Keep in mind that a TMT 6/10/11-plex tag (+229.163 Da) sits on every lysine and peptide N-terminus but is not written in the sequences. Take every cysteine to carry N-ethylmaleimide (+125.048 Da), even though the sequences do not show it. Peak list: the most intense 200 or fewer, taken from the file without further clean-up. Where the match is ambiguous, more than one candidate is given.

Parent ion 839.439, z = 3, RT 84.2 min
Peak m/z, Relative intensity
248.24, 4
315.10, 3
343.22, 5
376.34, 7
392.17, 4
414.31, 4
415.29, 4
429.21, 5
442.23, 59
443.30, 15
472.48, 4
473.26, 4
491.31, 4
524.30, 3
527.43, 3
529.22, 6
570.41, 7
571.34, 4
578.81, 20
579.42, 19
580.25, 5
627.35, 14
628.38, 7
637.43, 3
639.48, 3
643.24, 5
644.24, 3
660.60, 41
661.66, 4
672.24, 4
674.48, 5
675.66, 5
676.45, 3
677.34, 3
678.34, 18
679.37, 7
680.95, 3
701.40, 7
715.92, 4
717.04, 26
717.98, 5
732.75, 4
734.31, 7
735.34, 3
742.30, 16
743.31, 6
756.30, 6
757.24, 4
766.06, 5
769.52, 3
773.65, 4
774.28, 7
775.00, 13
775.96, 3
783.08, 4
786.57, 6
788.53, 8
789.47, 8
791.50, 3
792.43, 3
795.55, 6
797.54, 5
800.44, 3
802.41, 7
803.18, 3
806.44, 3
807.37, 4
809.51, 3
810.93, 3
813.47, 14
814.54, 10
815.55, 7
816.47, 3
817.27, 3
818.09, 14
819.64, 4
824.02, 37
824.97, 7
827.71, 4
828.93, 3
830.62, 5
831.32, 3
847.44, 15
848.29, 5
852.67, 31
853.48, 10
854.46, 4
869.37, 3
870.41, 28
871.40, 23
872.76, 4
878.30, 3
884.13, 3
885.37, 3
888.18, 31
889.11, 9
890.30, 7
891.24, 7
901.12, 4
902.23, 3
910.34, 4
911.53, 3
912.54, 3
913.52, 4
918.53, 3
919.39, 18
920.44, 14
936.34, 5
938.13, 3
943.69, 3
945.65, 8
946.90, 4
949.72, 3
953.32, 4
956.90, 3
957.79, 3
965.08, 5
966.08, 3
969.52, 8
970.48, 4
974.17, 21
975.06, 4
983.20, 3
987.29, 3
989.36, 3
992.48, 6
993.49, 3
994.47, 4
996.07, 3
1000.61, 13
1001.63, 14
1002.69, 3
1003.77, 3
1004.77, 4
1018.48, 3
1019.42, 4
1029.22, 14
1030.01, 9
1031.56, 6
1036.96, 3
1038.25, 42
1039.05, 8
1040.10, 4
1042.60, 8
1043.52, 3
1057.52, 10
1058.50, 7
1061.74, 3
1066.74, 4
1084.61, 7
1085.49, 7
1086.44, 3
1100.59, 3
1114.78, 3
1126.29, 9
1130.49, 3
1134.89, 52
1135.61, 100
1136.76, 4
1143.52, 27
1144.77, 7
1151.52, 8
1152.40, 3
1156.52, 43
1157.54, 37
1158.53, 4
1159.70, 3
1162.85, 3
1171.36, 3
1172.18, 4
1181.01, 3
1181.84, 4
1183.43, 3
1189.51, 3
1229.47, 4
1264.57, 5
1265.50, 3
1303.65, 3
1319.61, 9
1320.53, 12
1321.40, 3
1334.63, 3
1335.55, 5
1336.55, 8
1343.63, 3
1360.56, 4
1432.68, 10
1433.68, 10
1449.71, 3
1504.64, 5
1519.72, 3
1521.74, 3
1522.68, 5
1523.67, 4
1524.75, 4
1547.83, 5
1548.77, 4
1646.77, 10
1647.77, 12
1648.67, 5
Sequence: ANSSSGNPLVYLDVGADGQPLGR
Match confidence: very high
Modified residues: only the fixed ones | Calculated monoisotopic mass: 2515.2870 Da | Intensity explained: 40% | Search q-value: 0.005 | Precursor neutral mass: 2515.295 Da | Specificity: one end was not made by the enzyme
Marked peaks:
442.23  y4
1156.52  b10
1038.25  b19++
660.60  b11++
1157.54  b10 isotope
824.02  b14++
852.67  b15++
888.18  b16++
870.41  y9
1143.52  b21++
717.04  b12++
974.17  b18++
578.81  b10++
742.30  y7
847.44  b7
443.30  y4 isotope
627.35  y6
1029.22  b19-H2O++
813.47  y8
1647.77  b14 isotope
1057.52  b9
1432.68  b12
1646.77  b14
1433.68  b12 isotope
1319.61  b11
1042.60  y21-H2O++
969.52  y10
628.38  y6 isotope
1058.50  b9 isotope
743.31  y7 isotope
848.29  b7 isotope
1547.83  b13
415.29  b2
970.48  y10 isotope
1360.56  y13
1548.77  b13 isotope

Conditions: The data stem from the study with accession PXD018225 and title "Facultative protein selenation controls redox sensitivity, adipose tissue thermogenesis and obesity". organism=Mus musculus. The peptides come from proteins digested with trypsin. Spectra were recorded on LTQ Orbitrap Velos using CID fragmentation. The fragment scans are low resolution (about ±0.5 m/z).